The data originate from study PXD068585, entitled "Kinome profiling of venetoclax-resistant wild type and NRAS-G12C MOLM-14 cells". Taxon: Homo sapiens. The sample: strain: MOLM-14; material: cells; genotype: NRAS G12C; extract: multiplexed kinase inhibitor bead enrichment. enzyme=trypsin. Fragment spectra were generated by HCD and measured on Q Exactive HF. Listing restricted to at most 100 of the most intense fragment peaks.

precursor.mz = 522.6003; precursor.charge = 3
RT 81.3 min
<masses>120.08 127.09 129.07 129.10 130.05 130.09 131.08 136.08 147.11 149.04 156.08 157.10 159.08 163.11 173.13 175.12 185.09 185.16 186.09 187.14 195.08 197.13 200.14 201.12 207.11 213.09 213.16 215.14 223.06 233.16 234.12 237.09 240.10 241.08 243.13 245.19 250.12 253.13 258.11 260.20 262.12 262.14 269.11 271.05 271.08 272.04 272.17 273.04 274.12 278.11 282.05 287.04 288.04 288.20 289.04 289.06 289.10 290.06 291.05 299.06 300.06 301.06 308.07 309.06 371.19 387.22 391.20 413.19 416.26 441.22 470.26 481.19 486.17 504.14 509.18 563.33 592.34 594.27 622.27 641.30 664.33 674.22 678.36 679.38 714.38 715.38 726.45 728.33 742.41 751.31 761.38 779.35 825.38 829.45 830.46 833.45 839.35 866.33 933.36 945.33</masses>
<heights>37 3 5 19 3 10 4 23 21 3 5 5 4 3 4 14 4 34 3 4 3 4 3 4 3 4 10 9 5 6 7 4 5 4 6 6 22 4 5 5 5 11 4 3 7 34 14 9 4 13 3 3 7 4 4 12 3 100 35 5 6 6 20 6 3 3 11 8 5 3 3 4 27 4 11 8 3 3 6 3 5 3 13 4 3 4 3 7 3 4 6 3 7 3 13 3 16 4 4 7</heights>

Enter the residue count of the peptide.
The peptide is 14 residues long.

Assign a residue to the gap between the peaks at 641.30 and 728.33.
Observed 87.03, residue mass 87.03, matched to serine (S).

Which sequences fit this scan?
VIEQLGTPSAEFM(ox)K - secure, 99%

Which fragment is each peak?
- 147.11: y1
- 441.22: y3
- 641.30: y5
- 728.33: y6
- 825.38: y7
- 413.19: y7++
- 213.16: b2
- 470.26: b4
- 129.10: y1-H2O
- 130.09: y1-NH3
- 664.33: y6-CH4SO
- 761.38: y7-CH4SO
- 185.16: a2
- 120.08: imm. F

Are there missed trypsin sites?
Count: 0.

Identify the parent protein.
Mitogen-activated protein kinase 9 (MAPK9, P45984), residues 237 to 250.